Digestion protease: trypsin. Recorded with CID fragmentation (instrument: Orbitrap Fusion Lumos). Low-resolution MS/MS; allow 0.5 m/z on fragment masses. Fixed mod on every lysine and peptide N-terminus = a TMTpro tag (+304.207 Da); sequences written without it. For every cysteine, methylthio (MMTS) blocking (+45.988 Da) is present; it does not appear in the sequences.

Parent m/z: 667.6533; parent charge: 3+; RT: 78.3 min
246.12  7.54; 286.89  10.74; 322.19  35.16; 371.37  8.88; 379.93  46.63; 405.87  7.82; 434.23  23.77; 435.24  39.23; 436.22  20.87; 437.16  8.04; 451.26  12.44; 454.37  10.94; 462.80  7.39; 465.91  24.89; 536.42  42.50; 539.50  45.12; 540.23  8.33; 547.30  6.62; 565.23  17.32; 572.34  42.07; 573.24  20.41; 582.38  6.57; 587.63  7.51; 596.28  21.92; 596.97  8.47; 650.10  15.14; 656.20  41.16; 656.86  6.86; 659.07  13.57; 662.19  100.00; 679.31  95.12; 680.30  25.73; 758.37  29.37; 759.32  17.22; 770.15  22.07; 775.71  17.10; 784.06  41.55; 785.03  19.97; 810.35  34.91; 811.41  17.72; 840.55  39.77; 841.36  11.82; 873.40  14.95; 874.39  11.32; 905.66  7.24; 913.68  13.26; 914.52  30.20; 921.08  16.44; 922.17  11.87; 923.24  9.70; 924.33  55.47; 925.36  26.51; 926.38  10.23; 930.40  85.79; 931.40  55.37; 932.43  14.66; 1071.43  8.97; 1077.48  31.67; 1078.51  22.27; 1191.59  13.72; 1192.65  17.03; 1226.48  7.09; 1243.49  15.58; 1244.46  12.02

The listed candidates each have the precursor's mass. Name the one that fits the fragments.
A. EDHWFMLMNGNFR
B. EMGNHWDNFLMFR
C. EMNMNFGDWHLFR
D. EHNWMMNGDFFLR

C, EMNMNFGDWHLFR. For the b and y ions, the match counts are 8 for A, 9 for B, 25 for C and 7 for D.

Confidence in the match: 0.99
Fragment matches:
286.89 y4^2
322.19 y2
379.93 y5^2
405.87 b4^2
434.23 b1
435.24 y3
462.80 b5^2
465.91 y7^2
536.42 b6^2
539.50 y8^2
547.30 b2-18
565.23 b2
572.34 y4
573.24 y4 iso1
596.28 y9^2
679.31 b3
680.30 b3 iso1
758.37 y5
759.32 y5 iso1
784.06 b10^2
810.35 b4
811.41 b4 iso1
840.55 b11^2
873.40 y6
924.33 b5
925.36 b5 iso1
930.40 y7
931.40 y7 iso1
1071.43 b6
1077.48 y8
1078.51 y8 iso1
1191.59 y9
1226.48 b8-17
1243.49 b8
1244.46 b8 iso1